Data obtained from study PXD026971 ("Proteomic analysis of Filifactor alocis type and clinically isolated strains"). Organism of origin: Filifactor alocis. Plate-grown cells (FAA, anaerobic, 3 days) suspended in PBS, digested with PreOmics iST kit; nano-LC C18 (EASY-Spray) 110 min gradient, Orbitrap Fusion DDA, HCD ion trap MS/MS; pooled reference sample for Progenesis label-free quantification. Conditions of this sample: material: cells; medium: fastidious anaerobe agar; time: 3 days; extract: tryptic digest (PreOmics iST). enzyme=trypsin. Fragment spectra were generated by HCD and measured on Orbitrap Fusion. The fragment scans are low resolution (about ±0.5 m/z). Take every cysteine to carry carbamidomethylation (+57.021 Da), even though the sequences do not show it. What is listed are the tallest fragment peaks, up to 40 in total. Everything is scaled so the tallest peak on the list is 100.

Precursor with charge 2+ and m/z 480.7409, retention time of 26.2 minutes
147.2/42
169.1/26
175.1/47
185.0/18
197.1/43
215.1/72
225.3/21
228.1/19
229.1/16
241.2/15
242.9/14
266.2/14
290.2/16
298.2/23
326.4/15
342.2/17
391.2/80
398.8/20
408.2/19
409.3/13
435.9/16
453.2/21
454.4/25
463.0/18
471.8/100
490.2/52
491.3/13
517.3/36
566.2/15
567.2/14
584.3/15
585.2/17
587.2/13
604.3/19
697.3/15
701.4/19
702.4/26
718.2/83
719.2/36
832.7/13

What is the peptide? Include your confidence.
ELNNVTDR
Certainty: 99%

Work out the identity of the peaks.
175.1: y1 | 215.1: a2 | 225.3: b2-H2O | 242.9: b2 | 290.2: y2 | 391.2: y3 | 453.2: b4-H2O | 471.8: precursor-H2O 2+ | 490.2: y4 | 491.3: y4 isotope | 587.2: y5-NH3 | 604.3: y5 | 701.4: y6-NH3 | 718.2: y6 | 719.2: y6 isotope